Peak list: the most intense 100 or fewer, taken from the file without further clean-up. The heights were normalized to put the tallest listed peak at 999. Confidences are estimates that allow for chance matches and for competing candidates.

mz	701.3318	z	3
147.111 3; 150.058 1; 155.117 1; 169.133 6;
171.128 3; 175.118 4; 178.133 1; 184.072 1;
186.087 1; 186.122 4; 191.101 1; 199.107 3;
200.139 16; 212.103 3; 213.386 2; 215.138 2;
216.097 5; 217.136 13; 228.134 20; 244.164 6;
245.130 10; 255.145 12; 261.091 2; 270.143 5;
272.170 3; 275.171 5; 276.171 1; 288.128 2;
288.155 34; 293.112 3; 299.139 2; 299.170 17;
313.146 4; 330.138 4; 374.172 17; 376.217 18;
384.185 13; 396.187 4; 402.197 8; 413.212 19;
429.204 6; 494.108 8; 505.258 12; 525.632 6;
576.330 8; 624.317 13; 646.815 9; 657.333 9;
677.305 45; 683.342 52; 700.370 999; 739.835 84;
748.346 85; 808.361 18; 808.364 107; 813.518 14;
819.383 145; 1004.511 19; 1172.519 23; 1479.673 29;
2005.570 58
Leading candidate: LMELHGEGGSSGKAAGDETGAK 99%
Modifications: none; Chemical formula: C85H140N26O34S; Theoretical neutral mass: 2100.9746 Da; Precursor mass error: -0.5 ppm; Bond coverage: 11 of 21; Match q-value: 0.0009
Peak identities: 147.11: y(1) | 275.17: y(3) | 376.22: y(4) | 505.26: y(5) | 677.31: y(7) | 748.35: y(8) | 819.38: y(9) | 739.84: y(17)^2 | 808.36: y(18)^2 | 245.13: b(2) | 374.17: b(3) | 624.32: b(5) | 200.14: y(2)-H2O | 217.14: a(2) | 186.12: internal GK | 261.09: internal ME | 276.17: y(3)+i

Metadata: The analysed material came from Mus musculus. The sample: strain: CBB6F1; material: mandible (dentary); genotype: wild type; treatment: post-mortem at 21 °C; time: 24 h post-mortem. Digested with trypsin. Measurements were performed with Q Exactive as the instrument.